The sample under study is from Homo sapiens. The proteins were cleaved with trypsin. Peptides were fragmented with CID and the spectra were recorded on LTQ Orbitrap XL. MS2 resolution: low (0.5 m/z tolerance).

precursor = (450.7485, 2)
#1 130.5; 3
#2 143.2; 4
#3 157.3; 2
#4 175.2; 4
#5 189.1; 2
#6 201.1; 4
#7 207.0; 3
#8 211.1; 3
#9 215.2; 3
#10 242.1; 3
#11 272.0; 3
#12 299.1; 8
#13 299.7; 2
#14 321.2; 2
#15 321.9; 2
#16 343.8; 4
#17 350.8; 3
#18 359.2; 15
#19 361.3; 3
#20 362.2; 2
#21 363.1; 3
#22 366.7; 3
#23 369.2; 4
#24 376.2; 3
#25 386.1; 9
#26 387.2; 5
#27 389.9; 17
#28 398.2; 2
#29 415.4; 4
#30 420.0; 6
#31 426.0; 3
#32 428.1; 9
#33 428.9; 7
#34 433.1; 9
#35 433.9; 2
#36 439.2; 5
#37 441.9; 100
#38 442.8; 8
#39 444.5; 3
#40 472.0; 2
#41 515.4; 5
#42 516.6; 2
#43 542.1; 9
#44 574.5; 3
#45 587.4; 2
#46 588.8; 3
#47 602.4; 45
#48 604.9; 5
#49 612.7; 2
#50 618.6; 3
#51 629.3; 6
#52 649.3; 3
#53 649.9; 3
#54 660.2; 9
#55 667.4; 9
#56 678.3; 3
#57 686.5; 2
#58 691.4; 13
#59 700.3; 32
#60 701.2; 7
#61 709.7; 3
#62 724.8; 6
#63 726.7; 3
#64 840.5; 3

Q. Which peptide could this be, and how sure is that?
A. EAANQLVR (strong)

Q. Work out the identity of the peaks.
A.
mz,ion
175.2,y1+
387.2,y3+
629.3,y5+
700.3,y6+
201.1,b2+
386.1,b4+
441.9,parent-H2O++
701.2,y6+ isotope

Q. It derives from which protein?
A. Protein NYNRIN (NYNRIN, Q9P2P1), residues 279 to 286.

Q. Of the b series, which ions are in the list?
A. b2 and b4.